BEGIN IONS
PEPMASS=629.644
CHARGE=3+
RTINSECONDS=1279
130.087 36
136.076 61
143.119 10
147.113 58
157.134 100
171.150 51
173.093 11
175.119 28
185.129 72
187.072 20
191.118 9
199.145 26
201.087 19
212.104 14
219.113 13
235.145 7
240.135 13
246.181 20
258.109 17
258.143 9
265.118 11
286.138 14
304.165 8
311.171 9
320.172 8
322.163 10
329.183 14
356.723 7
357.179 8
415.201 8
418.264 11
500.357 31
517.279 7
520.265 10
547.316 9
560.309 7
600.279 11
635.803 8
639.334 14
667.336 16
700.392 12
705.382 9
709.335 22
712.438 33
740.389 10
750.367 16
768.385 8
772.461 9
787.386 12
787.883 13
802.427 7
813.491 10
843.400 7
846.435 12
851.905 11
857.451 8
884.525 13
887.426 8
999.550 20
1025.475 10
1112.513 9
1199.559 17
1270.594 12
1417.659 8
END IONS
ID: unassigned
Observed mass: 1885.910 Da

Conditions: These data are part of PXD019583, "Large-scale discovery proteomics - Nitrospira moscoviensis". The sample analysed here came from Nitrospira moscoviensis. Recorded for this sample: strain: M-1; genome: NZ_CP011801.1; material: cells; medium: NOB mineral salts medium with nitrite; setting: membrane bioreactor, steady state; extract: membrane protein fraction (DDM solubilised). The proteins were cleaved with trypsin. The instrument was Q Exactive.